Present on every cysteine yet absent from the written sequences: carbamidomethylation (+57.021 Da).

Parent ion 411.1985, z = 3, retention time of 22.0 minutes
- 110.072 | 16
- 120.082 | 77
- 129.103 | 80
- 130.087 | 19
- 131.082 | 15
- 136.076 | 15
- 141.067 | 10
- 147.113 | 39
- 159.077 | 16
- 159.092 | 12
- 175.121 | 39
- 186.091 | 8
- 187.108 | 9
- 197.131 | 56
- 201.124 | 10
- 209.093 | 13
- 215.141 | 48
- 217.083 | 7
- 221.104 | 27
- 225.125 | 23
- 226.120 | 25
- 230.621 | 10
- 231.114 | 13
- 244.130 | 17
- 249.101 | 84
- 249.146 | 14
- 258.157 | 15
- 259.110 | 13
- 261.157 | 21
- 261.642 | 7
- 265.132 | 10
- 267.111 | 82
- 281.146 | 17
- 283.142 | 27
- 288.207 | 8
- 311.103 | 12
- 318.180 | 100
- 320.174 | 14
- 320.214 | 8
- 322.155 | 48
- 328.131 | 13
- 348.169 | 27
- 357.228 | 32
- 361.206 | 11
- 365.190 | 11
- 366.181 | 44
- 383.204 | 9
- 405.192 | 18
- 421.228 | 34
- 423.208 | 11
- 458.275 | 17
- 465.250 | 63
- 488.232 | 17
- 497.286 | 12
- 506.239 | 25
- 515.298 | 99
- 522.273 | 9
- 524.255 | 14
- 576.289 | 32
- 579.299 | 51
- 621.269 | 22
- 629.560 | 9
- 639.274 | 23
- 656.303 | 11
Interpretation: EHVGTDQFGNK
ID confidence: 0.99
Modified residues: none | Formula: C52H78N16O19 | Calculated monoisotopic mass: 1230.5629 Da | Precursor mass error: +8.7 ppm | Cleavages seen: 9 of 10 | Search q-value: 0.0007 | Source protein: NADH dehydrogenase [ubiquinone] 1 alpha subcomplex assembly factor 2 (NDUFAF2, Q8N183) | Position in protein: 21-31 | Taxon: Homo sapiens | Stretches of unproven order: E1-H2
What each peak is: 318.180 -> y3, 249.101 -> b2-H2O, 267.111 -> b2, 129.103 -> y1-H2O, 120.082 -> immonium F, 465.250 -> y4, 366.181 -> b3, 147.113 -> y1, 576.289 -> y5-NH3, 348.169 -> b3-H2O, 506.239 -> b5-H2O, 639.274 -> b6, 621.269 -> b6-H2O, 261.157 -> y2, 130.087 -> y1-NH3, 405.192 -> y7^2, 244.130 -> y2-NH3, 110.072 -> immonium H, 159.077 -> internal GT, 131.082 -> y2^2, 524.255 -> b5, 423.208 -> b4, 141.067 -> internal GT-H2O, 217.083 -> internal TD

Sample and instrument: The sample was obtained from Homo sapiens. The sample: strain: RKO; material: cell lysate; health: colorectal cancer; treatment: glyceraldehyde 3-phosphate. Digestion was done with trypsin. Instrument = Orbitrap Fusion Lumos; fragmentation = HCD.